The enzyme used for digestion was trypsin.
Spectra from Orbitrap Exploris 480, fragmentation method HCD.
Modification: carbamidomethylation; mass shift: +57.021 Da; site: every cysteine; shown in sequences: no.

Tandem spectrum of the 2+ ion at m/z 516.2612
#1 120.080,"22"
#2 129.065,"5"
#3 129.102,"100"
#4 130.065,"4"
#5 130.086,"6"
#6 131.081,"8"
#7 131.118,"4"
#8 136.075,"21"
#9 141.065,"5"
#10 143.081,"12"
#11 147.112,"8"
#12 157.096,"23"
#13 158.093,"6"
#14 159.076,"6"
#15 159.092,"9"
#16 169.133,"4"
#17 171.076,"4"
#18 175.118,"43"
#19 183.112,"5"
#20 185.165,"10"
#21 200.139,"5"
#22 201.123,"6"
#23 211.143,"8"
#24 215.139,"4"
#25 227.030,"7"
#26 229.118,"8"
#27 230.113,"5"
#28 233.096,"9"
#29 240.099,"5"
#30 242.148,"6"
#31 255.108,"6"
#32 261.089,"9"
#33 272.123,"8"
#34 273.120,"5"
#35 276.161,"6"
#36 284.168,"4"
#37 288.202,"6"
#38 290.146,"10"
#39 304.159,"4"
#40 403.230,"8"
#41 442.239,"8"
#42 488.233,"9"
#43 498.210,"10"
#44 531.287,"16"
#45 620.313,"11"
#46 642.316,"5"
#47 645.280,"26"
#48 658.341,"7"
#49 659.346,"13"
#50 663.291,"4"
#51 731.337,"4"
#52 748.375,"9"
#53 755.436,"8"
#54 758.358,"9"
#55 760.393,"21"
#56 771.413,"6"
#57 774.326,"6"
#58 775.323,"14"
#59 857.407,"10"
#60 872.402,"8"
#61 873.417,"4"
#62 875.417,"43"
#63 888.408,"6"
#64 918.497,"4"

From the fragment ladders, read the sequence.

The precursor m/z of 516.2612 at charge 2+ translates to a neutral mass of 1030.508 Da.

Here is the y series, read from the C-terminus and starting from water plus a proton (19.018):
y1 175.118: +156.100 = R
y2 290.146: +115.028 = D
y3 403.230: +113.084 = L/I
y4 531.287: +128.057 = Q
y5 659.346: +128.059 = Q
y6 760.393: +101.047 = T
y7 875.417: +115.024 = D
Remainder from the last y ion to MH+: 156.10 = maybe R, or G + V; order not shown

Starting from a proton (1.007), the b series reads from the N-terminus:
b(n) 157.096: +156.089 = maybe R, or G + V; order not shown
b(n) 272.123: +115.027 = D

Partial sequence: (156.089 Da)DTQQLDR. L is written for L/I.

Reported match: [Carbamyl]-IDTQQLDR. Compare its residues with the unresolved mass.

[Carbamyl]-I accounts for the 156.089 gap (calc. 156.090).
The whole peptide comes to 1030.504 Da, against 1030.508 measured.

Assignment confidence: probable, 90%
Fragment ions: a1 (129.10); y7 (875.42); y1 (175.12); b1 (157.10); y6 (760.39); y4 (531.29); y5 (659.35); y2 (290.15); y3 (403.23); b2 (272.12); LD internal (229.12); y1-NH3 (158.09); QL internal (242.15); LD-CO internal (201.12); y5-NH3 (642.32); y2-NH3 (273.12); TQ internal (230.11)